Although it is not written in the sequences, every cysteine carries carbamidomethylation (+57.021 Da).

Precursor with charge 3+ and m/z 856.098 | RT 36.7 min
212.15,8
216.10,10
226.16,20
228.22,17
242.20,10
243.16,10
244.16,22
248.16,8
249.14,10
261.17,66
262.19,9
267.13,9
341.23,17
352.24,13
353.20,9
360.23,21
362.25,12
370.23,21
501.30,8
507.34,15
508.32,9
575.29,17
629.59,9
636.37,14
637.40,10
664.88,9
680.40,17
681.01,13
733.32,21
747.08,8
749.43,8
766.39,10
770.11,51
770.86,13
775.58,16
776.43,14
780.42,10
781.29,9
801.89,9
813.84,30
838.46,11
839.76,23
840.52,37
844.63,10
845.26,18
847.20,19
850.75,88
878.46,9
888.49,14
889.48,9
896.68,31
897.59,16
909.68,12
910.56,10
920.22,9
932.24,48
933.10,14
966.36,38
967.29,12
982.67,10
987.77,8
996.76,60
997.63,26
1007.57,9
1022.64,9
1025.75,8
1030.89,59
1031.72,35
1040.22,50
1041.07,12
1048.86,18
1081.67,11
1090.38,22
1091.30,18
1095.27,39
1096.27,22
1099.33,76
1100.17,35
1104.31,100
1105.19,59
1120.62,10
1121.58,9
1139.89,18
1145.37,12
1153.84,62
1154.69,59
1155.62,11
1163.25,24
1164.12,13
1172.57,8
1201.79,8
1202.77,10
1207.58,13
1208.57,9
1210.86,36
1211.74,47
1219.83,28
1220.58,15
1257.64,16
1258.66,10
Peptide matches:
#1 KLQHELEEAEERADIAESQVNK	0.99
PTMs: none
Theoretical neutral mass: 2565.2671 Da
Share of listed intensity explained: 47%
Backbone bonds with an ion: 18 of 21
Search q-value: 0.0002
Residues whose order the peaks leave open: A9-E10, E11-R12, A13-D14
Assigned peaks:
| m/z | ion |
|---|---|
| 261.17 | y2 |
| 360.23 | y3 |
| 575.29 | y5 |
| 775.58 | y7 |
| 888.49 | y8 |
| 680.40 | y12 2+ |
| 780.42 | y14 2+ |
| 909.68 | y16 2+ |
| 966.36 | y17 2+ |
| 1030.89 | y18 2+ |
| 1099.33 | y19 2+ |
| 1163.25 | y20 2+ |
| 1219.83 | y21 2+ |
| 242.20 | b2 |
| 370.23 | b3 |
| 507.34 | b4 |
| 636.37 | b5 |
| 749.43 | b6 |
| 878.46 | b7 |
| 1007.57 | b8 |
| 1207.58 | b10 |
| 747.08 | b12 2+ |
| 896.68 | b15 2+ |
| 932.24 | b16 2+ |
| 996.76 | b17 2+ |
| 1040.22 | b18 2+ |
| 1104.31 | b19 2+ |
| 1153.84 | b20 2+ |
| 1210.86 | b21 2+ |
| 243.16 | y2-H2O |
| 244.16 | y2-NH3 |
| 352.24 | b3-H2O |
| 1095.27 | b19-H2O 2+ |
| 1201.79 | b21-H2O 2+ |
| 889.48 | y8 M+1 |
| 1208.57 | b10 M+1 |

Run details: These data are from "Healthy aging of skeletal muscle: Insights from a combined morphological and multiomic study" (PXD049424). The specimen is from Homo sapiens. Recorded for this sample: material: skeletal muscle biopsy; clinical group: healthy (no neuromuscular disorder); extract: whole tissue protein lysate, tryptic digest. Digested with trypsin. The instrument in this experiment was Orbitrap Fusion Lumos; ions were fragmented by HCD. The fragment scans are low resolution (about ±0.5 m/z).